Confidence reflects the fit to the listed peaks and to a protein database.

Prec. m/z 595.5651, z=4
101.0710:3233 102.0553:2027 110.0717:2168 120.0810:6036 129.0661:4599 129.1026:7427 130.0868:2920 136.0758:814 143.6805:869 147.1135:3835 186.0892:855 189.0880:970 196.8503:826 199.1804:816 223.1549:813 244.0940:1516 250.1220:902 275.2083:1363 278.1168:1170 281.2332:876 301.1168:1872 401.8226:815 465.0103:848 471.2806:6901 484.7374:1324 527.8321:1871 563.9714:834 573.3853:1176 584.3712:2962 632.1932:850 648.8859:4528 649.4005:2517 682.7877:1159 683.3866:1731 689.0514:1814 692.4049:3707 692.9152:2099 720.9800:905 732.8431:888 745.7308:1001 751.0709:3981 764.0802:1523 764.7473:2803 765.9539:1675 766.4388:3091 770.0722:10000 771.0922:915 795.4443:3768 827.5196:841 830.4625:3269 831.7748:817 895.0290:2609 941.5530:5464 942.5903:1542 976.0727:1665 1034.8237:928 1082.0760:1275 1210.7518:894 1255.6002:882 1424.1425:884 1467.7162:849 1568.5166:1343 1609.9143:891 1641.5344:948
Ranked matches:
1. AGGENYKEFSELLPN(deam)RQGLKK, 70%
2. AGGENYKEFSELLPNRQ(deam)GLKK, 30%
Positional isomers that this scan does not fully resolve.
Protein match: Thyroglobulin (TG, P01266) | Location: 2692-2712 | Observed mass: 2378.231 Da
Peaks accounted for (top candidate):
* 770.0722 = y(20)^3+
* 129.1026 = y(1)-H2O
* 471.2806 = y(8)^2+
* 120.0810 = imm(F)
* 941.5530 = y(8)
* 129.0661 = b(2)
* 648.8859 = y(11)^2+
* 751.0709 = y(19)^3+
* 147.1135 = y(1)
* 692.4049 = y(12)^2+
* 830.4625 = y(14)^2+
* 101.0710 = a(2)
* 584.3712 = y(10)^2+
* 130.0868 = y(1)-NH3
* 102.0553 = imm(E)
* 301.1168 = GEN internal
* 527.8321 = y(9)^2+
* 689.0514 = y(17)^3+
* 683.3866 = y(12)-H2O^2+
* 244.0940 = EN internal
* 275.2083 = y(2)
* 278.1168 = NY internal
* 250.1220 = NY-CO internal
* 186.0892 = b(3)
* 136.0758 = imm(Y)

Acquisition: The sample was prepared from Homo sapiens. Digestion enzyme: trypsin. The fragments were produced by HCD.